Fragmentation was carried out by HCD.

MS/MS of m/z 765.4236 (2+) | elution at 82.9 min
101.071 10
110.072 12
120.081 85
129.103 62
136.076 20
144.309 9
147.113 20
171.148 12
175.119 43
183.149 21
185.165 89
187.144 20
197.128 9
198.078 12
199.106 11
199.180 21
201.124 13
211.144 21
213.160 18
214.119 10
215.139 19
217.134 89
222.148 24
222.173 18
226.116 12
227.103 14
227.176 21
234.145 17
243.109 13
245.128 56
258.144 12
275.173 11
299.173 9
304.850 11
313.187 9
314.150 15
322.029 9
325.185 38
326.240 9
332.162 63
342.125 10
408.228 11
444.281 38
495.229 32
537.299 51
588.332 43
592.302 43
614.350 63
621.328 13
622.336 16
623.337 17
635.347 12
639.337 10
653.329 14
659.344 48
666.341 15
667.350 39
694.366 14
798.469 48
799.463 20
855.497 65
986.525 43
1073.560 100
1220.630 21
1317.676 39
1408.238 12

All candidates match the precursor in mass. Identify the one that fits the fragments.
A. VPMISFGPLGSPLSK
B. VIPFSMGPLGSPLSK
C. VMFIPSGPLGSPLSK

Best fit: B
b and y ions matched: 8 for A, 12 for B and 6 for C.

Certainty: firm
Ions assigned:
mz,ion
120.081,imm(F)
129.103,y1-H2O
147.113,y1
185.165,a2
213.160,b2
234.145,y2
258.144,int(LGS)
314.150,int(PFS-H2O)
325.185,int(GPLG)
332.162,int(PFS)
444.281,y4
588.332,y6
659.344,y13++
798.469,y8
855.497,y9
986.525,y10
1073.560,y11
1220.630,y12
1317.676,y13